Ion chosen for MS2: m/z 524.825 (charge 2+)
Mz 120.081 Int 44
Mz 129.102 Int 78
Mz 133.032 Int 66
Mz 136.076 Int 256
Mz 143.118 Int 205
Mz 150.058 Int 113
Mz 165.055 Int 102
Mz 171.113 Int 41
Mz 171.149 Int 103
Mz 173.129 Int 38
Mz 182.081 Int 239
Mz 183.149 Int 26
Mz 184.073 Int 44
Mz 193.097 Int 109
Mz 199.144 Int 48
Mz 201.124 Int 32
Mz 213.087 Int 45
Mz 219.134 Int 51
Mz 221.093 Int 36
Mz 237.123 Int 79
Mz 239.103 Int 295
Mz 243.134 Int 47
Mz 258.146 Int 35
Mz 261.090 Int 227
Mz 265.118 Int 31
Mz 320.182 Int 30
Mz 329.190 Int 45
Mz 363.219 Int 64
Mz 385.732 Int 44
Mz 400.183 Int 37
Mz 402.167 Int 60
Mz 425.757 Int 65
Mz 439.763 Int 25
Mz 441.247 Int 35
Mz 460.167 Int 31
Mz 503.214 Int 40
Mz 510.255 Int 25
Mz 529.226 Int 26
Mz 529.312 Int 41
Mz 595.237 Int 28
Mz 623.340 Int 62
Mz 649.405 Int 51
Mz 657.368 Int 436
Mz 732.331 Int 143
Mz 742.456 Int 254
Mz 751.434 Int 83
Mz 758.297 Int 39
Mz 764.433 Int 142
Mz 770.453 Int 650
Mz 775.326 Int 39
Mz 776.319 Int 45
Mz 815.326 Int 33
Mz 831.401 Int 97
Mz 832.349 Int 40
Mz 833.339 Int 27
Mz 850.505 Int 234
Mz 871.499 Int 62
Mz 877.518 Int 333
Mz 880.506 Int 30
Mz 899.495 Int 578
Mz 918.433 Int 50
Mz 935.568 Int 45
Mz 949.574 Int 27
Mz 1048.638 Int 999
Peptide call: VVVKLFSEK
How sure: probable
Calculated mass: 1047.6328 Da; Matched intensity: 24%; Bonds covered: 5 of 8; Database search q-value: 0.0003; Protein match: Peroxisomal acyl-coenzyme A oxidase 1 (ACOX1, Q15067); Position in protein: 534-542; Taxon: Homo sapiens; Observed mass: 1047.635 Da; Residues the ladder does not order: F6-K9
Ion assignments:
imm(F): 120.08
y1-H2O: 129.10
a2: 171.15
b2: 199.14
y2-H2O: 258.15
y7²⁺: 425.76
y4: 510.26
y5: 623.34
y6: 751.43
y7: 850.51
y8: 949.57
parent: 1048.64

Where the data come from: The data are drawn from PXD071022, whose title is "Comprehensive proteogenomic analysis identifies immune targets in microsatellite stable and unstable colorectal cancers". The origin of the sample is Homo sapiens. Recorded for this sample: material: primary tumor tissue (colon); clinical group: gastrointestinal stromal tumor; extract: HLA class I peptides (W6/32 immunoprecipitation). A protease was not used on the sample before the peptides were measured. Instrument for these spectra: Orbitrap Ascend.